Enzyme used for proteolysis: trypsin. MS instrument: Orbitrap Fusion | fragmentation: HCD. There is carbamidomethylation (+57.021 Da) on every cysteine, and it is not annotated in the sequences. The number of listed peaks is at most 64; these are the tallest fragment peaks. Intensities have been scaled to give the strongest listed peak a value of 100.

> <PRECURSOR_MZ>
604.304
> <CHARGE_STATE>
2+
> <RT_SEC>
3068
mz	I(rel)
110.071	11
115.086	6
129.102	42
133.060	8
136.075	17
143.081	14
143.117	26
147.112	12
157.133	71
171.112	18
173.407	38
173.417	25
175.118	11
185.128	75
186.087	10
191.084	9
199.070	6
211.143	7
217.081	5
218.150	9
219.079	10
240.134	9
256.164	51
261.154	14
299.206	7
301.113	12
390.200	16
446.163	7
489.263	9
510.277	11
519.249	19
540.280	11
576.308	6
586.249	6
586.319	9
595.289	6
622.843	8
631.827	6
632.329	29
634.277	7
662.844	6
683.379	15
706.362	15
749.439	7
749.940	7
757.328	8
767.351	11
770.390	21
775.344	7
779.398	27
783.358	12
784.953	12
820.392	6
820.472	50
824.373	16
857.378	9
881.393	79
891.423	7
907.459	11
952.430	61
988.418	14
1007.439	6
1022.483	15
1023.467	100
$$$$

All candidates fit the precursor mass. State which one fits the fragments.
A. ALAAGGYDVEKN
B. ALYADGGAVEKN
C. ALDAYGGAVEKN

ALAAGGYDVEKN, option A.

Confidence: near certain
Peak assignments: 1023.467: y10 | 881.393: y8 | 185.128: b2 | 157.133: a2 | 952.430: y9 | 256.164: b3 | 136.075: Imm-Y | 824.373: y7 | 390.200: y3 | 261.154: y2 | 143.081: int(AA) | 767.351: y6 | 186.087: int(AGG) | 489.263: y4 | 133.060: y1 | 595.289: precursor-H2O^2 | 115.086: int(AA-CO)